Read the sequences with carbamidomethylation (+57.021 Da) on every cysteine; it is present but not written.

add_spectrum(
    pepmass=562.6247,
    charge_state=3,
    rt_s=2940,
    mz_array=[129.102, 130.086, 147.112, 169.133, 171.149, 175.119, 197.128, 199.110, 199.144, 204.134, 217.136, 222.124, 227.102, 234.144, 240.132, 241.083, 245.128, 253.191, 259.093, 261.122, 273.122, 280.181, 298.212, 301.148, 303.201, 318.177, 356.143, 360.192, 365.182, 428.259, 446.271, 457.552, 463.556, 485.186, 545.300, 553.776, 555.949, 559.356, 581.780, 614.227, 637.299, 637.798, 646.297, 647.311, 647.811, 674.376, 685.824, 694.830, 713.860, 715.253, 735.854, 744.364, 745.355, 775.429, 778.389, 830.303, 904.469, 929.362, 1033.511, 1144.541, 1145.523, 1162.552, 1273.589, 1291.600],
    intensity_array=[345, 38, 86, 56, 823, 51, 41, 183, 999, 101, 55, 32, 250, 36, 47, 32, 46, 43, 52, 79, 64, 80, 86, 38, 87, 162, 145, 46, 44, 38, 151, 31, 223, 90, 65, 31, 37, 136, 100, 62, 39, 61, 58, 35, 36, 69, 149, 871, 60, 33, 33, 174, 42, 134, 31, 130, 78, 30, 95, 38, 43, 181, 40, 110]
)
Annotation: 147.11 [y1 +K] | 204.13 [y2 +G] | 318.18 [y3 +N] | 446.27 [y4 +K] | 559.36 [y5 +I] | 280.18 [y5++] | 674.38 [y6 +D] | 775.43 [y7 +T] | 904.47 [y8 +E] | 1033.51 [y9 +E] | 1162.55 [y10 +E] | 581.78 [y10++] | 1291.60 [y11 +E] | 646.30 [y11++] | 694.83 [y12++ +P] | 463.56 [y12+++] | 744.36 [y13++ +V] | 199.14 [b2 +VV] | 298.21 [b3 +V] | 129.10 [y1-H2O] | 130.09 [y1-NH3] | 301.15 [y3-NH3] | 428.26 [y4-H2O] | 1144.54 [y10-H2O] | 1145.52 [y10-NH3] | 1273.59 [y11-H2O] | 637.30 [y11-H2O++] | 685.82 [y12-H2O++] | 735.85 [y13-NH3++] | 171.15 [a2] | 169.13 [VP-CO internal] | 197.13 [VP internal] | 227.10 [PE internal] | 241.08 [EE-H2O internal] | 259.09 [EE internal] | 356.14 [PEE internal] | 485.19 [PEEE internal] | 614.23 [PEEEE internal]
Peptide: VVVPEEEETDIKNGK
Est. probability: 0.99
PTMs: none
Elemental formula: C72H120N18O28
Monoisotopic mass: 1684.8519 Da
Precursor mass error: +0.2 ppm
Backbone bonds with an ion: 13 of 14
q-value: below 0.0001
Protein: Transcription termination/antitermination protein NusG (nusG, A0ABM5M3M5)
Protein positions: 38-52
Measured neutral mass: 1684.852 Da

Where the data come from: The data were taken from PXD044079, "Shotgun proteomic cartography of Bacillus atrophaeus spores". Source organism: Bacillus atrophaeus ATCC 9372. Recorded for this sample: strain: ATCC 9372; material: spores; extract: SDS-PAGE single band, trypsin digest. Digestion protease: trypsin. The peptides were measured on Q Exactive HF.